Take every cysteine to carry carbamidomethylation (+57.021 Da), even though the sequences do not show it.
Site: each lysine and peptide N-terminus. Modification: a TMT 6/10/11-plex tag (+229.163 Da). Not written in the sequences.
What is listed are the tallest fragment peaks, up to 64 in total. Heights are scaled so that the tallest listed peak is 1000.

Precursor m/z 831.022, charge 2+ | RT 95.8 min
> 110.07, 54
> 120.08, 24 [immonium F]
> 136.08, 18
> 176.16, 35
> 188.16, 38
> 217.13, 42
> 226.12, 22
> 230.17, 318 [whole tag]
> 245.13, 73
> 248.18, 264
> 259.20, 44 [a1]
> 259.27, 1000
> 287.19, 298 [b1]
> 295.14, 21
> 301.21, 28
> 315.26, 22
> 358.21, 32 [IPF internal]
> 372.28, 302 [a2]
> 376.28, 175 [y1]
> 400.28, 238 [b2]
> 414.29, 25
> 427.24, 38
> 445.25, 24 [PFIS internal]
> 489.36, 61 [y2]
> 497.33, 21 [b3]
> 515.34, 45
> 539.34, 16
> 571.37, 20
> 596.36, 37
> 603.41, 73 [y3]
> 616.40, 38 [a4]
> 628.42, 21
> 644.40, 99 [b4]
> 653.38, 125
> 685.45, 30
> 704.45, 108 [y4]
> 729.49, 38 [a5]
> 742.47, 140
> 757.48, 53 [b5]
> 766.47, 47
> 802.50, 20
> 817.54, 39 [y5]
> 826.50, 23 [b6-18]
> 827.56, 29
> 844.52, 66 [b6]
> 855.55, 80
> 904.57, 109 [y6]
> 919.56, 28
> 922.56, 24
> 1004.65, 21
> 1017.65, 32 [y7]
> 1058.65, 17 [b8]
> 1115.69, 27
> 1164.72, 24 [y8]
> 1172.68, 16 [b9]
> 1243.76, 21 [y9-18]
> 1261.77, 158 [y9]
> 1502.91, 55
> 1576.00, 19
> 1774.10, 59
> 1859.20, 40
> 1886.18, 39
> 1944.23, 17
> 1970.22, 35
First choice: GIPFISITNLK
Estimated confidence: firm
PTMs: only the fixed ones; Formula: C73[13C]8H135N15[15N]2O19; Calculated monoisotopic mass: 1660.0329 Da; Backbone bonds with an ion: 10 of 10; Precursor neutral mass: 1660.029 Da

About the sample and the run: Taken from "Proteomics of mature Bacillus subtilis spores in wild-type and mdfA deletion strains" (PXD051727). Taxon: Bacillus subtilis PY79. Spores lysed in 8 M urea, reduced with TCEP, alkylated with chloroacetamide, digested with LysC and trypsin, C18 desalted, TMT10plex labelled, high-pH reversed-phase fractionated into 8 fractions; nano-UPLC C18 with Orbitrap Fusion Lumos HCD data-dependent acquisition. Recorded for this sample: strain: PY79; material: mature spores; extract: high pH reversed-phase peptide fraction; fraction: 8. Peptides were generated by digestion with trypsin.